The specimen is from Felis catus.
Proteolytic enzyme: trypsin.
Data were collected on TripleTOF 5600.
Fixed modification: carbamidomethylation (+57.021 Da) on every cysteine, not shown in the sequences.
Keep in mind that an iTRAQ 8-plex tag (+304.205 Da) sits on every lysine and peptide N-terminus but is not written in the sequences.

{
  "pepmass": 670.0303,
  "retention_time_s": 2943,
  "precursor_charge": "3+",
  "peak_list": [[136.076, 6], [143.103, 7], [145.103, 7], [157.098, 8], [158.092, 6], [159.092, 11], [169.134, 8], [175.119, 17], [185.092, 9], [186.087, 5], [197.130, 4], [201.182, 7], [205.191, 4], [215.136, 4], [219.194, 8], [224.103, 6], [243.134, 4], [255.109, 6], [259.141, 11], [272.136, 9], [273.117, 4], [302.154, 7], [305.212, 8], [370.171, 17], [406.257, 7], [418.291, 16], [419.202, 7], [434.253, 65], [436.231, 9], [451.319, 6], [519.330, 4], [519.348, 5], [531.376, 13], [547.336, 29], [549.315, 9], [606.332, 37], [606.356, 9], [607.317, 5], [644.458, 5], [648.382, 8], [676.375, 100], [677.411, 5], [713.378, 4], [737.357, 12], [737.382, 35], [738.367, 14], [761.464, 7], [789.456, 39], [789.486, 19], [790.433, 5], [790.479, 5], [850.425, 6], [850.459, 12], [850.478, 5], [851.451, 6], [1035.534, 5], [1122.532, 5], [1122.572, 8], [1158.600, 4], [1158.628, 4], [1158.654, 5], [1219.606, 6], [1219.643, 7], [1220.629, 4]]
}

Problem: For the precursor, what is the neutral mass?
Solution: Computed: 2007.069 Da. Method: (m/z − 1.00728) × 3.

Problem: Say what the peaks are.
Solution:
175.119: y1
436.231: y3
549.315: y4
606.332: y5
737.382: y6
850.459: y7
1035.534: y9
1122.572: y10
1219.643: y11
434.253: b1
547.336: b2
676.375: b3
789.456: b4
1158.628: b8
158.092: y1-NH3
272.136: y2-NH3
419.202: y3-NH3
406.257: a1
519.348: a2
648.382: a3
761.464: a4
157.098: int(PS-CO)
185.092: int(PS)
186.087: int(GQ)
243.134: int(IE)
255.109: int(SGQ-H2O)
273.117: int(SGQ)
302.154: int(LMG)
370.171: int(PSGQ)
305.212: cleaved tag

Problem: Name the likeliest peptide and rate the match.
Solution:
1) EIELPSGQLMGLFNR | confident, 99%

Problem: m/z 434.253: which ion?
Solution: m/z: 434.253 | Ion: b1 | Description: the first residue (E), charge 1+

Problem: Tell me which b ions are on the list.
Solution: b1, b2, b3, b4 and b8.